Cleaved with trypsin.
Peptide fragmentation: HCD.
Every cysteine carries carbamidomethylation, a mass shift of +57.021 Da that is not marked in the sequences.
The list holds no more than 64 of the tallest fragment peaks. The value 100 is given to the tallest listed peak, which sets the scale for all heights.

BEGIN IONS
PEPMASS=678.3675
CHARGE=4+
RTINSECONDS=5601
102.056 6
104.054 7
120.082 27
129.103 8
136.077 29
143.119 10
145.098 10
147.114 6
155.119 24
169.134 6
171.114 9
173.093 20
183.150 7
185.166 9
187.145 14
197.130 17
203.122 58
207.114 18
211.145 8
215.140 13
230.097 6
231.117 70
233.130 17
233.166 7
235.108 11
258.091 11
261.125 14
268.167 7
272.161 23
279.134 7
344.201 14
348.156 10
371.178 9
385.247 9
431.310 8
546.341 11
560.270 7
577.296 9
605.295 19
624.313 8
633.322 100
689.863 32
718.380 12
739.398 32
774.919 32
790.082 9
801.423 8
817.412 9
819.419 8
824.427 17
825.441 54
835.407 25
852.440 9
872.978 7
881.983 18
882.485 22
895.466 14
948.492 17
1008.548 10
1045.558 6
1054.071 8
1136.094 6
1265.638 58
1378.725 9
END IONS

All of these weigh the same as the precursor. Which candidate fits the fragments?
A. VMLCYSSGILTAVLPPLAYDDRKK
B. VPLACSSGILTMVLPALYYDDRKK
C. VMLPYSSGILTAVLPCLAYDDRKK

Option C, VMLPYSSGILTAVLPCLAYDDRKK. Ion matches (b and y): 8 for A, 5 for B and 19 for C.

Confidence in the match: confident
Fragment annotation: 104.05 = imm. M, 129.10 = y1-18, 136.08 = imm. Y, 143.12 = internal GI-28, 145.10 = internal TA-28, 147.11 = y1, 171.11 = internal GI, 173.09 = internal TA, 183.15 = internal LP-28, 187.15 = internal LT-28, 197.13 = internal LT-18, 203.12 = a2, 207.11 = internal AY-28, 211.15 = internal LP, 215.14 = internal LT, 230.10 = internal PC-28, 231.12 = b2, 233.13 = internal PY-28, 235.11 = internal AY, 258.09 = internal PC, 261.13 = internal PY, 272.16 = internal TAV, 344.20 = b3, 348.16 = internal PYS, 371.18 = internal LPC, 385.25 = internal GILT, 431.31 = y3, 546.34 = y4, 605.30 = internal PYSSGI, 624.31 = y10-18^2, 633.32 = y10^2, 689.86 = y11^2, 739.40 = y12^2, 774.92 = y13^2, 824.43 = y6, 825.44 = y14^2, 835.41 = b8, 872.98 = y15-18^2, 881.98 = y15^2, 882.49 = y15^2 13C, 895.47 = y7, 948.49 = b9, 1008.55 = y8, 1045.56 = y19-17^2, 1054.07 = y19^2, 1265.64 = y10, 1378.73 = y11